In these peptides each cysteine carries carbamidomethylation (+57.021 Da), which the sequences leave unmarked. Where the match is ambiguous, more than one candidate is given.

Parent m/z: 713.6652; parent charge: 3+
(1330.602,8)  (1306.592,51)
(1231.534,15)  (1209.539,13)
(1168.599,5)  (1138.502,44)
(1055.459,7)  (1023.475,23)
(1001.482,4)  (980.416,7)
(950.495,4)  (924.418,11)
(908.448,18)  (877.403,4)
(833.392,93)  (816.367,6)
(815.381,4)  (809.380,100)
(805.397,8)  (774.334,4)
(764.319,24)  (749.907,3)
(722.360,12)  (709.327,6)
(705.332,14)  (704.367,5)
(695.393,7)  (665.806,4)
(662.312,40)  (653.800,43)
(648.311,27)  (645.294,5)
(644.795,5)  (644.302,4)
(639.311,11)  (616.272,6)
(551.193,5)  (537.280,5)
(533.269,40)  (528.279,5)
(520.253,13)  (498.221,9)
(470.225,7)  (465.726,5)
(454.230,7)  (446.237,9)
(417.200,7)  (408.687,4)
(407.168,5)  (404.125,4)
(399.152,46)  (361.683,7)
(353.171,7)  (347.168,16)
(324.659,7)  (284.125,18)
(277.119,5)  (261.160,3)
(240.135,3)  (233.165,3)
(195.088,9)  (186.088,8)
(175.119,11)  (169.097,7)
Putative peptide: GHPDLQGQPADDVFESVGDR (prob. 0.99)
Modified residues: none | Molecular formula: C90H135N27O34 | Calculated mass: 2137.9665 Da | Mass error: +3.4 ppm | Share of listed intensity explained: 86% | Backbone bonds with an ion: 17 of 19 | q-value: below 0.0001
Peaks accounted for:
(1330.602,8)(b13)  (1306.592,51)(y12)
(1231.534,15)(b12)  (1209.539,13)(y11)
(1168.599,5)(unassigned)  (1138.502,44)(y10)
(1055.459,7)(unassigned)  (1023.475,23)(y9)
(1001.482,4)(b10)  (980.416,7)(unassigned)
(950.495,4)(unassigned)  (924.418,11)(y17 2+)
(908.448,18)(y8)  (877.403,4)(unassigned)
(833.392,93)(b8)  (816.367,6)(b8-NH3)
(815.381,4)(b8-H2O)  (809.380,100)(y7)
(805.397,8)(a8)  (774.334,4)(unassigned)
(764.319,24)(unassigned)  (749.907,3)(unassigned)
(722.360,12)(unassigned)  (709.327,6)(unassigned)
(705.332,14)(b7)  (704.367,5)(unassigned)
(695.393,7)(unassigned)  (665.806,4)(b13 2+)
(662.312,40)(y6)  (653.800,43)(y12 2+)
(648.311,27)(b6)  (645.294,5)(internal-PADDVF)
(644.795,5)(y12-H2O 2+)  (644.302,4)(y6-H2O)
(639.311,11)(internal-PDLQGQ)  (616.272,6)(b12 2+)
(551.193,5)(unassigned)  (537.280,5)(unassigned)
(533.269,40)(y5)  (528.279,5)(unassigned)
(520.253,13)(b5)  (498.221,9)(internal-PADDV)
(470.225,7)(unassigned)  (465.726,5)(b9 2+)
(454.230,7)(internal-PDLQ)  (446.237,9)(y4)
(417.200,7)(b8 2+)  (408.687,4)(b8-NH3 2+)
(407.168,5)(b4)  (404.125,4)(unassigned)
(399.152,46)(internal-PADD)  (361.683,7)(unassigned)
(353.171,7)(b7 2+)  (347.168,16)(y3)
(324.659,7)(b6 2+)  (284.125,18)(internal-PAD)
(277.119,5)(internal-FE)  (261.160,3)(unassigned)
(240.135,3)(unassigned)  (233.165,3)(unassigned)
(195.088,9)(b2)  (186.088,8)(internal-QG)
(175.119,11)(y1)  (169.097,7)(internal-PA)
Probable second peptide in the scan: DCQFLPGGSMCR (2+, m/z 714.30): 404.125 is b3, 551.193 is b4, 764.319 is y7, 877.403 is y8

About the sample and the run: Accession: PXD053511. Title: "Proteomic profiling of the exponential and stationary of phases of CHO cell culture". The sample was taken from Cricetulus griseus. Protease used: trypsin. Which instrument and fragmentation? Orbitrap Eclipse and HCD.